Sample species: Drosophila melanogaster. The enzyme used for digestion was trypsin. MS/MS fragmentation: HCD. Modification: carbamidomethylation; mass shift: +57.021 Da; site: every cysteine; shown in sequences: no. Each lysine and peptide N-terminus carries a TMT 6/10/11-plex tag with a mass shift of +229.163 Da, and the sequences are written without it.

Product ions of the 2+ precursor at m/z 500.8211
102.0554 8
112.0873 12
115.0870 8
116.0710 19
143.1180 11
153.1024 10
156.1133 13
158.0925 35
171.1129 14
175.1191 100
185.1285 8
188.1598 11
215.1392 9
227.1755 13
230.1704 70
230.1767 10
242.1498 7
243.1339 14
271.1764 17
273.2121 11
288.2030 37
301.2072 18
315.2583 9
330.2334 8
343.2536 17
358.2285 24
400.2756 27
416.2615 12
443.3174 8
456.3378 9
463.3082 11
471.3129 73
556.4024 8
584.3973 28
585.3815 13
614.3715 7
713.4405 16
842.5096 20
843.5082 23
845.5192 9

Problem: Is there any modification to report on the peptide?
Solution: No, none.

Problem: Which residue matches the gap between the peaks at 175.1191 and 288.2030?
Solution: Gap: 113.0839 | Match: leucine or isoleucine (L/I) | Residue mass: 113.0841

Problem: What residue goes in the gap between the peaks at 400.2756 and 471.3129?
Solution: A residue mass of 71.0371, that of alanine (A), matches the observed gap of 71.0373.

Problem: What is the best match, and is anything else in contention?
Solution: AVALELR (0.90)

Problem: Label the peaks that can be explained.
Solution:
102.06	imm. E
112.09	imm. R-NH3
143.12	internal VA-CO
158.09	y1-NH3+
171.11	internal VA
175.12	y1+
185.13	internal AL
215.14	internal LE-CO
230.17	intact tag
243.13	internal LE
271.18	y2-NH3+
273.21	a1+
288.20	y2+
301.21	b1+
400.28	b2+
443.32	a3+
471.31	b3+
556.40	a4+
584.40	b4+
713.44	b5+

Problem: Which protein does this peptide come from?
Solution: AT12926p (Trax-RB, D0IQD7), residues 100 to 106; the same sequence is also encoded elsewhere (other genes: 1).